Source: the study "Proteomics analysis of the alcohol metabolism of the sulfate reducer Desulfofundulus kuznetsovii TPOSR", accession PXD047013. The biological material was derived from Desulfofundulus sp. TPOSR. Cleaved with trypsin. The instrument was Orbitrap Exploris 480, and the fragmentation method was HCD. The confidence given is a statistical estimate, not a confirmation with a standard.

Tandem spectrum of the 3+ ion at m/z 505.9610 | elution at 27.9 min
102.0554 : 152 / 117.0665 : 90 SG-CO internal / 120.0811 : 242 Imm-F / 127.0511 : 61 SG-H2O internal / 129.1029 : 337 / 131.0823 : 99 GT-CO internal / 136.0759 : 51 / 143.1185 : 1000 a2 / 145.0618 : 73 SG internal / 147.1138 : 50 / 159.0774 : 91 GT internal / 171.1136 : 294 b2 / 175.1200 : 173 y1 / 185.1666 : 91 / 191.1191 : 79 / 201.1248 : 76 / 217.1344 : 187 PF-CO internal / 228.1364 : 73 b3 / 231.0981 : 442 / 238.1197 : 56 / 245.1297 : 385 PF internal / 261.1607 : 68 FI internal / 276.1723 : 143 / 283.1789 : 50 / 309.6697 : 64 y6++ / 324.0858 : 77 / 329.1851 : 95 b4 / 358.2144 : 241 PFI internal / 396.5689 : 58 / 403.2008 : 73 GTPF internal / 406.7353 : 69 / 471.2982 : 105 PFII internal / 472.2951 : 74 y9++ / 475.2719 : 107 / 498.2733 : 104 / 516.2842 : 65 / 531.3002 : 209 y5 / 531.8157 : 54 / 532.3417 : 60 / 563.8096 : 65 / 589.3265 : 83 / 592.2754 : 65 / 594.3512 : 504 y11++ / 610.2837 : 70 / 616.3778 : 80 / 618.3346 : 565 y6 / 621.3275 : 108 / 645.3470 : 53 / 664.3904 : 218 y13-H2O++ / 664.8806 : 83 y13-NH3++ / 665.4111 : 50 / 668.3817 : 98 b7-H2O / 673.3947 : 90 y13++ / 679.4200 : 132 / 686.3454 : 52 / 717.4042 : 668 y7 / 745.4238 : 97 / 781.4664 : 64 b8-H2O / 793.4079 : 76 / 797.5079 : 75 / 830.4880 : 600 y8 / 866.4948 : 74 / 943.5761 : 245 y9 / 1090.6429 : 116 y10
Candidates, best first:
  GLGTPFIIVSGGNKR: 99%
Theoretical neutral mass: 1514.8569 Da
Error: +2.8 ppm
Source protein: CRISPR-associated protein TM1802 (Cas_TM1802) (SAMN02745219_03415, A0A1M6MEN3)
Residues: 85-99
Residues the ladder does not order: G1-L2, G11-K14